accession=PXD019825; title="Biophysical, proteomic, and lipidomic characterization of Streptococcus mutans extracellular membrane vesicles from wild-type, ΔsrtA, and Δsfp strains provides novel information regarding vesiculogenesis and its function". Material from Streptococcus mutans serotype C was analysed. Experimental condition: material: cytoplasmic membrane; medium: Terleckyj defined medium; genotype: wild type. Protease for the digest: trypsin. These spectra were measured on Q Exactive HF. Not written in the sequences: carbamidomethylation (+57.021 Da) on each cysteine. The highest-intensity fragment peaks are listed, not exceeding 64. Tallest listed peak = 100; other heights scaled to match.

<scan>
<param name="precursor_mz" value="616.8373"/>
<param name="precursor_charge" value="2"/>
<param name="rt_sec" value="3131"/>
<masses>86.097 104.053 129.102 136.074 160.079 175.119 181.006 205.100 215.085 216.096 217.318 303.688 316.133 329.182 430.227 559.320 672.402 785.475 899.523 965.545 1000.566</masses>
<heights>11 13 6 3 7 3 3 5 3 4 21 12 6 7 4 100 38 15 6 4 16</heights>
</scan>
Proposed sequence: MTTNLIPVTSR 99%
PTMs: none | Calculated mass: 1231.6595 Da | Intensity explained: 80% | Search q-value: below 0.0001 | Source protein: DNA topoisomerase 4 subunit A (parC, Q8DTW6) | Organism: Streptococcus mutans | Order not shown by the fragments: M1-T2, P7-S10
Assignments: immonium L/I at 86.097, immonium M at 104.053, y1 at 175.119, a2 at 205.100, b2-H2O at 215.085, int TN at 216.096, b3-H2O at 316.133, int TNL at 329.182, int TTNL at 430.227, y5 at 559.320, y6 at 672.402, y7 at 785.475, y8 at 899.523, y9 at 1000.566